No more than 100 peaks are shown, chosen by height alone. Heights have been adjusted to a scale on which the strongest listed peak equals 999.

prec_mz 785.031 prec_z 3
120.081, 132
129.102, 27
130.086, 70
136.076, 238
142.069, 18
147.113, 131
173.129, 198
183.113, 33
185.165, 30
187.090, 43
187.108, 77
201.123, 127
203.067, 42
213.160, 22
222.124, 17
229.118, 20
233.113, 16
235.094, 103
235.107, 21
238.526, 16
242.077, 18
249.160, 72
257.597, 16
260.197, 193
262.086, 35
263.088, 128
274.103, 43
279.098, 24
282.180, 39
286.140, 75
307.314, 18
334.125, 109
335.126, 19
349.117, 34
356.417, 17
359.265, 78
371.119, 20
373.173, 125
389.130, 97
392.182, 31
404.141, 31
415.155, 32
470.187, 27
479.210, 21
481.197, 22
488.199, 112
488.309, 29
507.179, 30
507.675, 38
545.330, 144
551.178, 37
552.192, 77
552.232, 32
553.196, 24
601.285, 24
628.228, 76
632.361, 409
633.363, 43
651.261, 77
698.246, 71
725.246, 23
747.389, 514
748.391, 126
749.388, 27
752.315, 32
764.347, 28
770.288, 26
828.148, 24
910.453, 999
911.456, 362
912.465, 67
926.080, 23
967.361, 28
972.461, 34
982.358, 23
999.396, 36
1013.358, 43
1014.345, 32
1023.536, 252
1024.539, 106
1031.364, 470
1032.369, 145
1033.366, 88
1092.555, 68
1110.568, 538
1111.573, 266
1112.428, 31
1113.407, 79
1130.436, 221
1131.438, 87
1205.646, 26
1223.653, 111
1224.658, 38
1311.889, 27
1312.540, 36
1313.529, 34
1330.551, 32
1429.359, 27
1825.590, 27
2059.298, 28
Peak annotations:
y1 +K: 147.113
y2 +I: 260.197
y3 +V: 359.265
y4 +E: 488.309
y5 +G: 545.330
y6 +S: 632.361
y7 +D: 747.389
y8 +Y: 910.453
y9 +L: 1023.536
y10 +S: 1110.568
y11 +L: 1223.653
b2 +MM: 263.088
b3 +A: 334.125
b4 +F: 481.197
b5 +M[+15.9949]: 628.228
b9: 1031.364
b10 +V: 1130.436
b12 +LS: 1330.551
y1-18: 129.102
y1-17: 130.086
y10-18: 1092.555
y11-18: 1205.646
b6-17: 725.246
b9-64: 967.361
b9-18: 1013.358
b9-17: 1014.345
b10-18: 1112.428
b10-17: 1113.407
b12-18: 1312.540
a2: 235.094
LS-28 internal: 173.129
LS-18 internal: 183.113
VL-28 internal: 185.165
LS internal: 201.123
SD internal: 203.067
VL internal: 213.160
EV internal: 229.118
M[+15.9949]N internal: 262.086
SGE internal: 274.103
YD internal: 279.098
GEV internal: 286.140
M[+15.9949]NS internal: 349.117
SGEV internal: 373.173
DSGE internal: 389.130
LYD internal: 392.182
NSSD internal: 404.141
SLYD internal: 479.210
immonium F: 120.081
immonium Y: 136.076
b3 iso1: 335.126
y6 iso1: 633.363
y7 iso1: 748.391
y7 iso2: 749.388
y8 iso1: 911.456
y8 iso2: 912.465
y9 iso1: 1024.539
b9 iso1: 1032.369
b9 iso2: 1033.366
y10 iso1: 1111.573
b10 iso1: 1131.438
y11 iso1: 1224.658
Suggested sequence: MMAFM[+15.9949]NSSDVLSLYDSGEVIK
How sure: firm
Molecular formula: C101H161N23O35S3 | Theoretical neutral mass: 2352.0688 Da | Explained intensity: 85% | Protein match: Tellurite resistance TerB (THSYN_05220, A0A2K8U4S7) | Position in protein: 58-78 | Measured neutral mass: 2352.071 Da | Order not shown by the fragments: N6-D9

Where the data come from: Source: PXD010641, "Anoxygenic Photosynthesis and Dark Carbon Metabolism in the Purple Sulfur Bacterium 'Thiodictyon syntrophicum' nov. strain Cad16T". The sample under study is from Candidatus Thiodictyon syntrophicum str. Cad16. Sample details: strain: Cad16T; genome: GCA_002813775.1; material: cells from in situ dialysis bag culture; medium: autotrophic Pfennig's medium II; setting: Lake Cadagno chemocline, in situ. Enzyme used for proteolysis: trypsin. Instrument: Q Exactive, HCD.